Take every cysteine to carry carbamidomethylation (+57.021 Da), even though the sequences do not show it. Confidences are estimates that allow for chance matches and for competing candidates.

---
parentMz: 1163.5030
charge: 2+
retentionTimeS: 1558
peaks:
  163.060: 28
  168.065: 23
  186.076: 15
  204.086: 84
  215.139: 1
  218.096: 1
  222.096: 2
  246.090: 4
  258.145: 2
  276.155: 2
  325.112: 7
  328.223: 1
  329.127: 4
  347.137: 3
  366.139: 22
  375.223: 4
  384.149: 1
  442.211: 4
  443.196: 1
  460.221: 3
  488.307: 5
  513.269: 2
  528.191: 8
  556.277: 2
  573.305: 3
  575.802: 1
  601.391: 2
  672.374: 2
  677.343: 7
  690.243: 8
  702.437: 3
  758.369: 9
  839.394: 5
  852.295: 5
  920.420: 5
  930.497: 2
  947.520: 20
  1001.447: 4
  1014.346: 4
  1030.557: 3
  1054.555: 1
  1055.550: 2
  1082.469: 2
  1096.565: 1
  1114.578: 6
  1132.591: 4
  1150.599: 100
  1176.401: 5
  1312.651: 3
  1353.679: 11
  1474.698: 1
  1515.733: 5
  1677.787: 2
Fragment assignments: y2 +EK 276.155, y3 +V 375.223, y4 +L 488.307, y5 +L 601.391, y6 +T 702.437, b2 +NM 246.090, b3 +T 347.137, b4 +L 460.221, b5 +L 573.305, b6 +V 672.374, y2-H2O 258.145, b3-H2O 329.127, b4-H2O 442.211, b4-NH3 443.196, b5-NH3 556.277, a2 218.096, ox HexNAc-2H2O 168.065, ox HexNAc-H2O 186.076, ox HexNAc 204.086, ox HexHexNAc 366.139, ox Hex2HexNAc 528.191, Y1++ 575.802, Y2++ 677.343, Y3++ 758.369, Y4++ 839.394, Y5++ 920.420, Y0 947.520, Y1 1150.599, Y2 1353.679, Y3 1515.733, Y4 1677.787, internal TL 215.139, internal TLL 328.223
Leading candidate: N[+1378.4757]MTLLVEK
Certainty: probable, 90%
Modifications: an N-glycan of composition HexNAc2Hex6 on N1
Elemental formula: C93H160N12O53S
Precursor error: +0.0 ppm
Matched intensity: 80%
Backbone bonds with an ion: 5 of 7
Measured neutral mass: 2324.991 Da
Stretches of unproven order: N1-M2, E7-K8

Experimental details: The digest was prepared with trypsin. Fragmentation technique: HCD.